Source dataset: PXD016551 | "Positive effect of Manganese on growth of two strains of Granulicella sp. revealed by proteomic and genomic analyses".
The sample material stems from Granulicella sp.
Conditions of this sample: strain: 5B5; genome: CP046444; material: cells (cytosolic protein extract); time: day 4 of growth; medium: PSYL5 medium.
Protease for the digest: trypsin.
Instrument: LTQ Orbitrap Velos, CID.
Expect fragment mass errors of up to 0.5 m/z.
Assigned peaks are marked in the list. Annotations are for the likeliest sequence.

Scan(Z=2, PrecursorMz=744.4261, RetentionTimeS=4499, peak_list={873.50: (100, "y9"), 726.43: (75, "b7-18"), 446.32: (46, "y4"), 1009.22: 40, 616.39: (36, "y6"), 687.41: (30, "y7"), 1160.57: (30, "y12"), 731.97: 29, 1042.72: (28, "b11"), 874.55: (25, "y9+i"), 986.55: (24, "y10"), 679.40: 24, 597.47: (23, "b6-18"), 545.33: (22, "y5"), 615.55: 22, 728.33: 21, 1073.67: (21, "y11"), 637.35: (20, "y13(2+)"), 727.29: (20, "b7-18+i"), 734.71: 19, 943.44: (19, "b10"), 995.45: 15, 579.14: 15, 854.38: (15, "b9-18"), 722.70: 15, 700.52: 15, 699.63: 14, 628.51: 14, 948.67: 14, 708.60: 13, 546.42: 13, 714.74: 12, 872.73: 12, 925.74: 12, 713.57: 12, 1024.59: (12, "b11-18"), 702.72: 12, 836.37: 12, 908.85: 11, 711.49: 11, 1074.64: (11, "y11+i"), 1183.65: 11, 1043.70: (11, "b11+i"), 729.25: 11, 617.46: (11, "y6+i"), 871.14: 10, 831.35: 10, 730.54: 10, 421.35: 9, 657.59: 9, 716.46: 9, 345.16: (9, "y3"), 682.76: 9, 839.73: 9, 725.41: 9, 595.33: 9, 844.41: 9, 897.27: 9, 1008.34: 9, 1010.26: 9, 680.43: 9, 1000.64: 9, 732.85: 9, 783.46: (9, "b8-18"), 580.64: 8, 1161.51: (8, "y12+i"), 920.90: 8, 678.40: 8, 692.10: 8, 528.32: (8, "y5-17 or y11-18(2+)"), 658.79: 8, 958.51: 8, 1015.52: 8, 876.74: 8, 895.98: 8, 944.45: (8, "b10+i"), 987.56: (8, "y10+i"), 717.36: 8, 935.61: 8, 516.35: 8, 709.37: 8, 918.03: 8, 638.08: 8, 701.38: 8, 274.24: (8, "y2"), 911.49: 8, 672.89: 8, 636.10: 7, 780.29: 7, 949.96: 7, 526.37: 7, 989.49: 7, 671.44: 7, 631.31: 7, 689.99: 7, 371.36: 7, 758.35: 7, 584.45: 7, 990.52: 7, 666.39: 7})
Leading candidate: TLLSSIEGAAVTAVR
Match confidence: 99%
Other possibilities: none in contention
Molecular formula: C64H114N18O22 | Calculated mass: 1486.8355 Da | Precursor error: +1.4 ppm | Matched intensity: 45% | Bond coverage: 11 of 14 | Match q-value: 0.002 | Neutral mass: 1486.838 Da